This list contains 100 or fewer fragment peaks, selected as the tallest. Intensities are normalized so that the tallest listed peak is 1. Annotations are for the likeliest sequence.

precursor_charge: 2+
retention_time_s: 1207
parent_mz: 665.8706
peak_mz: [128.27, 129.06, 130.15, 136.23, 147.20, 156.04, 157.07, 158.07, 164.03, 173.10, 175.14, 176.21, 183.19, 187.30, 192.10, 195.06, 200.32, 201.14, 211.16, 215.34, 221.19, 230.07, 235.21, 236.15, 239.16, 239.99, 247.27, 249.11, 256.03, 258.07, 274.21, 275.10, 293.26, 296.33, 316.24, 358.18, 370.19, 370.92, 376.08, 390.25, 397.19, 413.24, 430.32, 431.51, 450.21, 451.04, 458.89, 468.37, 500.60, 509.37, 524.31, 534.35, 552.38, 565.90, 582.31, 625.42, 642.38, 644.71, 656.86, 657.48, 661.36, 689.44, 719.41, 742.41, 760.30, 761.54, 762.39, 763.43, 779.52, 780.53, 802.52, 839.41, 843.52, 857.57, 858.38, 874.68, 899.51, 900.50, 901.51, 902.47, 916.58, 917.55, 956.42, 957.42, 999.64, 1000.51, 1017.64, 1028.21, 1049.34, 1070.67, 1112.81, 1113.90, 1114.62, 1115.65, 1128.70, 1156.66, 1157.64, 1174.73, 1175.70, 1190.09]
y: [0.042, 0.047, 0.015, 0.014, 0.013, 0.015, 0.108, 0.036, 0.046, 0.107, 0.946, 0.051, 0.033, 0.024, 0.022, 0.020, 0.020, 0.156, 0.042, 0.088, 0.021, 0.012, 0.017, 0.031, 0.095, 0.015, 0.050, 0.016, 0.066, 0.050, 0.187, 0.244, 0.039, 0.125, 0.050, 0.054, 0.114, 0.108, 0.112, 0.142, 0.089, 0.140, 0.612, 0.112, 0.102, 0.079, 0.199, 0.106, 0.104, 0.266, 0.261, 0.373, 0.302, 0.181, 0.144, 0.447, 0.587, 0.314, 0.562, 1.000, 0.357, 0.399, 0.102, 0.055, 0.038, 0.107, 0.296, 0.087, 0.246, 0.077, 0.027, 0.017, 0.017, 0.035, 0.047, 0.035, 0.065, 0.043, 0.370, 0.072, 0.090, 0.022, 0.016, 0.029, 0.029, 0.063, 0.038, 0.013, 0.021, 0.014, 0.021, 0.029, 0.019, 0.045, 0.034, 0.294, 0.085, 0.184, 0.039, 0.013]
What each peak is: y1-18 157.07, a2 173.10, y1 175.14, b2-18 183.19, b2 201.14, b3-18 296.33, y6(2+) 390.25, b4-18 397.19, y3-17 413.24, y3 430.32, y3+i 431.51, y7(2+) 458.89, y8(2+) 509.37, a5 524.31, b5-18 534.35, b5 552.38, y9(2+) 565.90, y5-17 625.42, y5 642.38, precursor-18(2+) 656.86, b6 689.44, y6-18 761.54, y6-17 762.39, y6-17+i 763.43, y6 779.52, y6+i 780.53, y7-17 899.51, y7-17+i 900.50, b8 901.51, b8+i 902.47, y7 916.58, y7+i 917.55, y8-18 999.64, y8 1017.64, a10 1128.70, b10 1156.66, b10+i 1157.64
Peptide call: VTITHHPDVRR - near certain, 99%
PTMs: none
Precursor error: +0.1 ppm
Cleavages seen: 7 of 10
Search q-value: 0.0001
Order taken from the database: V1-T2, P7-D8, V9-R10

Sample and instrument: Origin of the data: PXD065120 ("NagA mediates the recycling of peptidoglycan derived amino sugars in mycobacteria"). Sample: Mycolicibacterium smegmatis. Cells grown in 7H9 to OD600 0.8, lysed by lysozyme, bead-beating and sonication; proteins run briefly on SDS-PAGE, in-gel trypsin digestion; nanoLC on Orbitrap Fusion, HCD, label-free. Sample conditions: material: whole cells; medium: Middlebrook 7H9; time: mid-exponential phase (OD600 0.8); genotype: nagA deletion mutant. Enzyme used for proteolysis: trypsin. For these measurements the instrument was Orbitrap Fusion. Fragment masses are of low resolution, good to about 0.5 m/z.